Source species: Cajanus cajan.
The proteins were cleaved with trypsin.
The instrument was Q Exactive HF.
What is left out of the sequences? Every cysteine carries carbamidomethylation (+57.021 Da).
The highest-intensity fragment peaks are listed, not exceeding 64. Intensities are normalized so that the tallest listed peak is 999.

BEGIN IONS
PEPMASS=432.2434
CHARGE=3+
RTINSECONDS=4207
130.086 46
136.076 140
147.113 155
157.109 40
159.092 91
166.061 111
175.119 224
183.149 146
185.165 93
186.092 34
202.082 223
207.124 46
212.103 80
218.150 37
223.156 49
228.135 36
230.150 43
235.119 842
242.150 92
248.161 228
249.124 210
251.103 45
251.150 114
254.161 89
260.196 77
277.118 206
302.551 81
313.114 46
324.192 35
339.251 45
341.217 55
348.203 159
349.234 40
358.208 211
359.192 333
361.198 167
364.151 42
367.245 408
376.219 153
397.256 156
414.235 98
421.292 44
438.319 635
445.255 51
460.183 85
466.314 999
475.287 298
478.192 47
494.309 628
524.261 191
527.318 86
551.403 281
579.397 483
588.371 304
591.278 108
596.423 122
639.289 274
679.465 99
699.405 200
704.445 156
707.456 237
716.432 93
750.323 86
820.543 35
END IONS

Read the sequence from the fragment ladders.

The precursor m/z of 432.2434 at charge 3+ translates to a neutral mass of 1293.708 Da.

y series, read from the C-terminus, beginning at water plus a proton (19.018):
y1 147.113: +128.095 = K
y2 260.196: +113.083 = L/I
y3 397.256: +137.060 = H
y4 494.309: +97.053 = P
y6 704.445: +210.136 = possibly L/I + P (order not shown)
Last y -> MH+ (whole peptide): 590.27 = residues not identified by this step

The b series goes from the N-terminus, and its starting value is a proton (1.007):
b2 277.118: +276.111 = possibly E + F (order not shown)
b3 364.151: +87.033 = S
b4 478.192: +114.041 = N
b5 591.278: +113.086 = L/I

From these steps alone: <276.111>SNL<210.136>PHLK. Each L may be isoleucine.

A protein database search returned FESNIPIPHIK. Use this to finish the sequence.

276.111 Da is FE, whose residues add up to 276.111.
210.136 Da is PI, whose residues add up to 210.137.
Peptide mass: 1293.708 Da (calculated).

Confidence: 99%
Assignments: 130.086: y1-NH3, 147.113: y1, 249.124: a2, 260.196: y2, 277.118: b2, 364.151: b3, 397.256: y3, 460.183: b4-H2O, 478.192: b4, 494.309: y4, 591.278: b5, 704.445: y6
Likely also present: RPLVLQLVQTK (3+), giving 248.161: y2, 254.161: b2, 367.245: b3, 376.219: y3, 466.314: b4, 475.287: y4, 579.397: b5, 588.371: y5, 707.456: b6, 716.432: y6, 820.543: b7